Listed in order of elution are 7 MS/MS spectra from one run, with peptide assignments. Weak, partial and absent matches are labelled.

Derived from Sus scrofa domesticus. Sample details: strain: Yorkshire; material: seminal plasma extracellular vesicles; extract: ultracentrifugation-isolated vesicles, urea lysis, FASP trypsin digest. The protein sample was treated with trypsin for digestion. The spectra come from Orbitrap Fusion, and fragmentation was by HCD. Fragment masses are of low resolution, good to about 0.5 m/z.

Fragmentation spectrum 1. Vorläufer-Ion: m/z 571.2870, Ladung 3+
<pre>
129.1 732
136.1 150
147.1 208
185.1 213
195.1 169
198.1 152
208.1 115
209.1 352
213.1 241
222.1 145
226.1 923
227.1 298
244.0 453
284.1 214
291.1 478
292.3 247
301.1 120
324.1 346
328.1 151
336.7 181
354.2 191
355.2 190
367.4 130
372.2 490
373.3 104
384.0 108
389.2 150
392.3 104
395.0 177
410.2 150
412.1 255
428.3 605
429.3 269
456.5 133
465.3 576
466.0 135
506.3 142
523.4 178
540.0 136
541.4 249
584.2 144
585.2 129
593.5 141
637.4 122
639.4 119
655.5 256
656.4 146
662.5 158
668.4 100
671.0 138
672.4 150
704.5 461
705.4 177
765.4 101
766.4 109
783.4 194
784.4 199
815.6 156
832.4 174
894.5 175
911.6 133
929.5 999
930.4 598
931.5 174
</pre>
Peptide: DKQPN(+0.98)AQPQYLHGSK
Match confidence: 0.95
Chemical formula: C74H114N22O25
Error: +3.9 ppm
Explained intensity: 55%
Peak assignments:
147.1  y1+
291.1  y3+
428.3  y4+
541.4  y5+
704.5  y6+
832.4  y7+
929.5  y8+
465.3  y8++
671.0  y12++
244.0  b2+
372.2  b3+
584.2  b5+
392.3  b7++
129.1  y1-H2O+
410.2  y4-H2O+
226.1  b2-H2O+
354.2  b3-H2O+
637.4  b6-H2O+
765.4  b7-H2O+
783.4  b7+ or b14++
136.1  imm Y
373.3  b3+ 13C
705.4  y6+ 13C
930.4  y8+ 13C

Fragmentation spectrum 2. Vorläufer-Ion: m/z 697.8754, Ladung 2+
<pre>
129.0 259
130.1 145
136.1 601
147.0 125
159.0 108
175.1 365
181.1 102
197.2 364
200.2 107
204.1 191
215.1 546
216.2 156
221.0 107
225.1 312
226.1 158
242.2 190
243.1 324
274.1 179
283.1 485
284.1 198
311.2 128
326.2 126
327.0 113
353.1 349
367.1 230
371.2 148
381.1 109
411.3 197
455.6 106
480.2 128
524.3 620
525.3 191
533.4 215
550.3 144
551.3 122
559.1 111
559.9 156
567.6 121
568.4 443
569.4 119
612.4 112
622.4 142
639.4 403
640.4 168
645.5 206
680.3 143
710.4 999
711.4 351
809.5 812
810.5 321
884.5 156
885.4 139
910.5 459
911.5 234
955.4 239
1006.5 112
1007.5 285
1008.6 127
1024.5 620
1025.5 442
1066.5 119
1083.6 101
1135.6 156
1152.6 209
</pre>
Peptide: ELQNTVAN(+0.98)LHVR
Match confidence: 0.98
Chemical formula: C59H99N19O20
Error: +3.5 ppm
Explained intensity: 59%
Peak assignments:
175.1  y1+
274.1  y2+
411.3  y3+
524.3  y4+
639.4  y5+
710.4  y6+
809.5  y7+
910.5  y8+
1024.5  y9+
1152.6  y10+
243.1  b2+
371.2  b3+
1006.5  y9-H2O+
1007.5  y9-NH3+
1135.6  y10-NH3+
225.1  b2-H2O+
353.1  b3-H2O+
568.4  b5-H2O+
215.1  a2+
525.3  y4+ 13C
569.4  b5-H2O+ 13C
640.4  y5+ 13C
711.4  y6+ 13C
810.5  y7+ 13C
911.5  y8+ 13C
1008.6  y9-NH3+ 13C
1025.5  y9+ 13C

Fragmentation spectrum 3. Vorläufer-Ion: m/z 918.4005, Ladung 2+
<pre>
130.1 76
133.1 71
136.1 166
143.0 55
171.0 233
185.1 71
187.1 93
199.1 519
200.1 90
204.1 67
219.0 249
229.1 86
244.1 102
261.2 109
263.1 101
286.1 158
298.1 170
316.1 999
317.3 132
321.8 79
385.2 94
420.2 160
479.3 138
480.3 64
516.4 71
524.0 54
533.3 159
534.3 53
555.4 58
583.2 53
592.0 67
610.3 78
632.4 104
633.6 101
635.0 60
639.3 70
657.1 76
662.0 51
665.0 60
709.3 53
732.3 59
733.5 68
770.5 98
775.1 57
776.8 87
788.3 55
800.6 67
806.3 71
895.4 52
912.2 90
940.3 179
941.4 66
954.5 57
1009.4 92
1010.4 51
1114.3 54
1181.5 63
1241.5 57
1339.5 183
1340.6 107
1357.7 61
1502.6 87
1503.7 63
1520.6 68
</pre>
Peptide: DQNN(+0.98)HC(+57.02)GISTAASYPTV
Match confidence: 0.55
Close rivals: DQN(+0.98)NHC(+57.02)GISTAASYPTV 0.40
Peak assignments (best match):
219.0  y2+
316.1  y3+
479.3  y4+
244.1  b2+
610.3  b5+
770.5  b6+
940.3  b8+
1357.7  b13+
1520.6  b14+
298.1  y3-H2O+
1181.5  b11-H2O+
1339.5  b13-H2O+
1502.6  b14-H2O+
1009.4  y10+ or b9-H2O+
136.1  imm Y
941.4  b8+ 13C
1340.6  b13-H2O+ 13C

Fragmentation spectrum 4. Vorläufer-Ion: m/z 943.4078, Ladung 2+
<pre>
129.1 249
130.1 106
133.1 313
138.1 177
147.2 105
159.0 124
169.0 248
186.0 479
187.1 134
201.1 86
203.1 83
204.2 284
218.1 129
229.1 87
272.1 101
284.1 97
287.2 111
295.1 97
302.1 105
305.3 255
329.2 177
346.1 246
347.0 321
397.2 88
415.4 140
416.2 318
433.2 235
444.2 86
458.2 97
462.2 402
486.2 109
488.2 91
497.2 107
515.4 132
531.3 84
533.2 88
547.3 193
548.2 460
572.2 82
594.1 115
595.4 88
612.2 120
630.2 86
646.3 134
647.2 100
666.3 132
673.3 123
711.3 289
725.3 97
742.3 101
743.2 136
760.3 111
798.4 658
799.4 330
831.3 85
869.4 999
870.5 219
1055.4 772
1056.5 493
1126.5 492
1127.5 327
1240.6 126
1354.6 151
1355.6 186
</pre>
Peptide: GQC(+57.02)GEN(+0.98)LAWASYDQTGK
Match confidence: 0.80
Close rivals: GQ(+0.98)C(+57.02)GENLAWASYDQTGK 0.05
Peak assignments (best match):
147.2  y1+
204.2  y2+
305.3  y3+
433.2  y4+
548.2  y5+
711.3  y6+
798.4  y7+
869.4  y8+
1055.4  y9+
1126.5  y10+
1354.6  y12+
186.0  b2+
346.1  b3+
647.2  b6+
760.3  b7+
831.3  b8+
129.1  y1-H2O+
287.2  y3-H2O+
416.2  y4-NH3+
531.3  y5-NH3+
169.0  b2-NH3+
329.2  b3-NH3+
630.2  b6-NH3+
743.2  b7-NH3+
742.3  b7-H2O+ or y13++
159.0  imm W
799.4  y7+ 13C
870.5  y8+ 13C
1056.5  y9+ 13C
1127.5  y10+ 13C

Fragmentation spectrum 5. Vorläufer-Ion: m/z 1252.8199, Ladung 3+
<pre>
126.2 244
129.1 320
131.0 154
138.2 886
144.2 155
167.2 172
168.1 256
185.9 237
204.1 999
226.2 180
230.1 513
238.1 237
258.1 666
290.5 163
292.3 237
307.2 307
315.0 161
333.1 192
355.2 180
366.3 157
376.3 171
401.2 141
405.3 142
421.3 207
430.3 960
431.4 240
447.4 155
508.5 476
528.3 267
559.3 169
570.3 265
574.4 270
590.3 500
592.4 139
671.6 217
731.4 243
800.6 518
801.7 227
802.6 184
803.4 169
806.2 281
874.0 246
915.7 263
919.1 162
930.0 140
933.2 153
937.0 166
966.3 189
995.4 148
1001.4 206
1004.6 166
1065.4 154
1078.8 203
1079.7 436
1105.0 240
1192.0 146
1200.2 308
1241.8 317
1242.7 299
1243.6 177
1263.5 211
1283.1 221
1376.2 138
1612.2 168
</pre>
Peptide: GTPC(+57.02)GDC(+57.02)PDYC(+57.02)EDKLC(+57.02)TNPC(+57.02)LYYDEYSNC(+57.02)K at M+2
Match confidence: 0.90
Chemical formula: C154H224N40O58S6
Explained intensity: 20%
Peak assignments:
307.2  y2+
421.3  y3+
508.5  y4+
671.6  y5+
800.6  y6+
915.7  y7+
1078.8  y8+
1241.8  y9+
129.1  b3++
290.5  y2-NH3+
801.7  y6+ 13C
1242.7  y9+ 13C

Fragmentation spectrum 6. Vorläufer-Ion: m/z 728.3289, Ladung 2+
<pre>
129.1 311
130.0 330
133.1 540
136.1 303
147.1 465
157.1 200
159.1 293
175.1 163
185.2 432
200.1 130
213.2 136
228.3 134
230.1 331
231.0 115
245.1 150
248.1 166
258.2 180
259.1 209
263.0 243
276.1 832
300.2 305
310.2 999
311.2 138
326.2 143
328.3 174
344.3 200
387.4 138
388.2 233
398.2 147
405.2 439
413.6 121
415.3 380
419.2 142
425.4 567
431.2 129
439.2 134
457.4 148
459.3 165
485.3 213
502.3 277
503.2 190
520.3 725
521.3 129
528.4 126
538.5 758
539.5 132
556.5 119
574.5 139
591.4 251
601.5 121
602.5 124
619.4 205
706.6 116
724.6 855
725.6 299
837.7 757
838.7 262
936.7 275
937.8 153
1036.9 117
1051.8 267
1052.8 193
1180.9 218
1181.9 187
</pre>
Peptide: C(+57.02)DEN(+0.98)VLWLDYK
Match confidence: 0.99
Chemical formula: C65H94N14O22S
Error: +3.1 ppm
Explained intensity: 62%
Peak assignments:
147.1  y1+
310.2  y2+
425.4  y3+
538.5  y4+
724.6  y5+
837.7  y6+
936.7  y7+
1051.8  y8+
1180.9  y9+
276.1  b2+
405.2  b3+
520.3  b4+
619.4  b5+
706.6  y5-H2O+
258.2  b2-H2O+
387.4  b3-H2O+
502.3  b4-H2O+
601.5  b5-H2O+
133.1  a1+
248.1  a2+
136.1  imm Y
159.1  imm W
521.3  b4+ 13C
539.5  y4+ 13C
725.6  y5+ 13C
838.7  y6+ 13C
937.8  y7+ 13C
1052.8  y8+ 13C
1181.9  y9+ 13C

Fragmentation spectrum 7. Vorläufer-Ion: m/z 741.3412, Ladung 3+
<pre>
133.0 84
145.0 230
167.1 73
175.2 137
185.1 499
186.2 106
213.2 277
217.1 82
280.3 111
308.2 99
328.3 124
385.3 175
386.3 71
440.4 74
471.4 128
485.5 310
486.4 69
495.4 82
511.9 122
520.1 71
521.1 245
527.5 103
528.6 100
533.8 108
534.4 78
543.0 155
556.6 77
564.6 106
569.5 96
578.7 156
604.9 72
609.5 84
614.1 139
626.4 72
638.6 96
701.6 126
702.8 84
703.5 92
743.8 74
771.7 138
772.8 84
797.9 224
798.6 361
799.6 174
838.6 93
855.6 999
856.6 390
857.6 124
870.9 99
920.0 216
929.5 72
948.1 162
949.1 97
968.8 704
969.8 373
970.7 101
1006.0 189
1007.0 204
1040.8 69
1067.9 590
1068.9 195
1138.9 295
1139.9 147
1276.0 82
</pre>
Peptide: DPN(+0.98)GPFSAC(+57.02)HAVLGPSEYFR
Match confidence: 0.90
Chemical formula: C99H140N26O31S
Error: +5.4 ppm
Explained intensity: 56%
Peak assignments:
175.2  y1+
485.5  y3+
701.6  y5+
798.6  y6+
855.6  y7+
968.8  y8+
1067.9  y9+
1138.9  y10+
1276.0  y11+
638.6  y11++
948.1  y17++
213.2  b2+
328.3  b3+
385.3  b4+
543.0  b10++
578.7  b11++
838.6  y7-NH3+
929.5  b9-H2O+
486.4  y3+ 13C
799.6  y6+ 13C
856.6  y7+ 13C
969.8  y8+ 13C
1068.9  y9+ 13C
1139.9  y10+ 13C